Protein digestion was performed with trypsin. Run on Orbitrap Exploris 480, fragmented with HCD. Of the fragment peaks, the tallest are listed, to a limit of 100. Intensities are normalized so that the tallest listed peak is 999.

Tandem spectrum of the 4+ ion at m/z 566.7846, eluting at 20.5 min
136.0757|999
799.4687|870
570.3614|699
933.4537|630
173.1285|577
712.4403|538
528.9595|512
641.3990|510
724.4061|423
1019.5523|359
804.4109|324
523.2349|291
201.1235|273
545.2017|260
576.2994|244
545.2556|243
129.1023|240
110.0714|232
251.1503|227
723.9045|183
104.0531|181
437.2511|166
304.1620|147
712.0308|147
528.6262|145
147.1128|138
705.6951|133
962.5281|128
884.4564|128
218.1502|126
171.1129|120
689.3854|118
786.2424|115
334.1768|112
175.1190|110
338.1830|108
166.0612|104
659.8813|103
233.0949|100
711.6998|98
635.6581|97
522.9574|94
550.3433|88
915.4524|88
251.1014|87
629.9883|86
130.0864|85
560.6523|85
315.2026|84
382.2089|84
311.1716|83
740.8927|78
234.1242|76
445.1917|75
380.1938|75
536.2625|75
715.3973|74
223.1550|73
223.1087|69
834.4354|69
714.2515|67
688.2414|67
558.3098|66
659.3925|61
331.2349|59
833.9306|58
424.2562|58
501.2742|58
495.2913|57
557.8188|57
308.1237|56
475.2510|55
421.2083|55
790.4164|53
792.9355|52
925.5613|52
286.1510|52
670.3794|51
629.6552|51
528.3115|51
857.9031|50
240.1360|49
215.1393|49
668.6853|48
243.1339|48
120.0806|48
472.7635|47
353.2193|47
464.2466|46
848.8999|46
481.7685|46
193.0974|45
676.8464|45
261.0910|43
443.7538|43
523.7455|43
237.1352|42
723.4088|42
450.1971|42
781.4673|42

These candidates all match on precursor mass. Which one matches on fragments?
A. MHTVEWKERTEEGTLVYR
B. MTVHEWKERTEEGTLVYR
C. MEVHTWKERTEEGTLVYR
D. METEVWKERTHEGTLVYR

C, i.e. MEVHTWKERTEEGTLVYR.

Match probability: 99%
Peak identities:
* 104.0531 = imm M
* 110.0714 = imm H
* 136.0757 = imm Y
* 175.1190 = y1
* 233.0949 = a2
* 261.0910 = b2
* 338.1830 = y2
* 437.2511 = y3
* 550.3433 = y4
* 635.6581 = y15³⁺
* 668.6853 = y16³⁺
* 676.8464 = y11²⁺
* 711.6998 = y17³⁺
* 712.0308 = y17³⁺ 13C
* 740.8927 = y12²⁺
* 833.9306 = y13²⁺
* 834.4354 = y13²⁺ 13C
* 848.8999 = b14-H2O²⁺
* 857.9031 = b14²⁺
* 884.4564 = y14²⁺
Apparently also in the isolation window: LGYSAAPAAIAK, 2+, precursor 566.82. Ions: y1 147.1128, b2 171.1129, y2 218.1502, y3 331.2349, b3 334.1768, b4 421.2083, y6 570.3614, y7 641.3990, y8 712.4403, y9 799.4687, y10 962.5281, y11 1019.5523